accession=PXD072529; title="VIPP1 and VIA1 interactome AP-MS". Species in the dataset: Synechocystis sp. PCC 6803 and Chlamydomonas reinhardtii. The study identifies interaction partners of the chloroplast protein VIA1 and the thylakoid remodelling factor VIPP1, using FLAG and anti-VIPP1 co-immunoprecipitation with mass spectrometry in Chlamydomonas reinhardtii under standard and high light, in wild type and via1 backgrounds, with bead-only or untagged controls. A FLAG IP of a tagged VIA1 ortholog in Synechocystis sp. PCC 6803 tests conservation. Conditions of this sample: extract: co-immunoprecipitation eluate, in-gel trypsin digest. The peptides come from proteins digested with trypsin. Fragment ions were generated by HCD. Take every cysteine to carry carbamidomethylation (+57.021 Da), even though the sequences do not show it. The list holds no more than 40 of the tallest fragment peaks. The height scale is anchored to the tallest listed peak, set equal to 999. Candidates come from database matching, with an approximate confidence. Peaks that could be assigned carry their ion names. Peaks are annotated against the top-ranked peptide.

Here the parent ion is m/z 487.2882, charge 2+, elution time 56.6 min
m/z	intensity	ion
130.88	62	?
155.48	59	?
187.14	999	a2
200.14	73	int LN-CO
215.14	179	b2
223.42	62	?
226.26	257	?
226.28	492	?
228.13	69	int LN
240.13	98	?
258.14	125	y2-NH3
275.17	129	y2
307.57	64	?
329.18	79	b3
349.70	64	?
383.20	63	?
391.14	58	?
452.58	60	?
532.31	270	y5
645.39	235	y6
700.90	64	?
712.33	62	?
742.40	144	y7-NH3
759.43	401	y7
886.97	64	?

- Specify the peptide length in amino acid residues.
  Its length is 9 residues.

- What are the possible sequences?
  1. TLNLGSLQK [99%]

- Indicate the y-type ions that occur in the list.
  y2, y5, y6 and y7.

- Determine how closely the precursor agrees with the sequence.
  Calculation gives m/z 487.2875, hence an error of +1.5 ppm.